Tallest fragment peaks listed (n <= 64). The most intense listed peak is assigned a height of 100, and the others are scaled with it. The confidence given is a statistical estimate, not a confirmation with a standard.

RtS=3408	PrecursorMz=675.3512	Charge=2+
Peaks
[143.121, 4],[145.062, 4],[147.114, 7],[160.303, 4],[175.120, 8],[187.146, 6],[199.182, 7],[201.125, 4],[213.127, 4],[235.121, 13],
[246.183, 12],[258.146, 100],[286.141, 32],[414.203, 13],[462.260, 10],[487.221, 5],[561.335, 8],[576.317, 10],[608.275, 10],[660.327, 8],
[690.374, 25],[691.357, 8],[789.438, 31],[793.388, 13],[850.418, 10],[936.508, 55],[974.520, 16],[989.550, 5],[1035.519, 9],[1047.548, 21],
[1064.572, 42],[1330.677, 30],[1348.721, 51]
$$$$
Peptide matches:
#1 (+57.02)-DLQFVEVTDVK (65%)
Observed mass: 1348.688 Da
Assignments:
y1+ +K: 147.114
y2+ +V: 246.183
y4+ +TD: 462.260
y5+ +V: 561.335
y6+ +E: 690.374
y7+ +V: 789.438
y8+ +F: 936.508
y9+ +Q: 1064.572
b2+ +(+57.02)-DL: 286.141
b3+ +Q: 414.203
b5+ +FV: 660.327
y9-NH3+: 1047.548
a1+: 145.062
a2+: 258.146
int(VT): 201.125

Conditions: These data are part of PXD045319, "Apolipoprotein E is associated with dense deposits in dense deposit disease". Organism(s): Homo sapiens. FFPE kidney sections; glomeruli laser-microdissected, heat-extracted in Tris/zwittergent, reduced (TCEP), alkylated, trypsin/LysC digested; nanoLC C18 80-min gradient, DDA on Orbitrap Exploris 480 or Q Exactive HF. Experimental condition: material: laser-microdissected glomeruli (FFPE kidney biopsy); clinical group: C3 glomerulonephritis. Digested with trypsin.